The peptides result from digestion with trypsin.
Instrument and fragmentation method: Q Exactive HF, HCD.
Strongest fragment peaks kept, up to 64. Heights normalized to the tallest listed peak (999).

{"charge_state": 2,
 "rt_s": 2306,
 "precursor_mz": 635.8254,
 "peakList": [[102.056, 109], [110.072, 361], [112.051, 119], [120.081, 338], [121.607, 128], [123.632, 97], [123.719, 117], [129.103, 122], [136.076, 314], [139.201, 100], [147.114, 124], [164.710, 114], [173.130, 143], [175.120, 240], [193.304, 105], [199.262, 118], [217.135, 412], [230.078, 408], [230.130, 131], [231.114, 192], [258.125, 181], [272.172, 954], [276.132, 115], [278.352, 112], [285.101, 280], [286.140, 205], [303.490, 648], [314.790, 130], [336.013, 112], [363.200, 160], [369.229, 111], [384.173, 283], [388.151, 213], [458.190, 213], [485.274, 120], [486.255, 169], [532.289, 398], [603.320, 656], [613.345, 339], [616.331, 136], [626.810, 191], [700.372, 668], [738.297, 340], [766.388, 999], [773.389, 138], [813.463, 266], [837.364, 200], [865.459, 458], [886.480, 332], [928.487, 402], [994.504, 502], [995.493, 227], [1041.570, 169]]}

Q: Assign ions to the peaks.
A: y(1) = 175.120, y(3) = 363.200, y(5) = 613.345, y(6) = 700.372, y(7) = 813.463, y(8) = 928.487, y(9) = 1041.570, b(2) = 230.078, b(4) = 458.190, immonium H = 110.072

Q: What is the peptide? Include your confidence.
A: NDLDISHITSR (prob. 99%)
Another precursor seems to contribute: QFEVYAGSNVR/2 at m/z 635.32, with y(5) = 532.289, y(6) = 603.320, y(7) = 766.388, y(8) = 865.459, y(9) = 994.504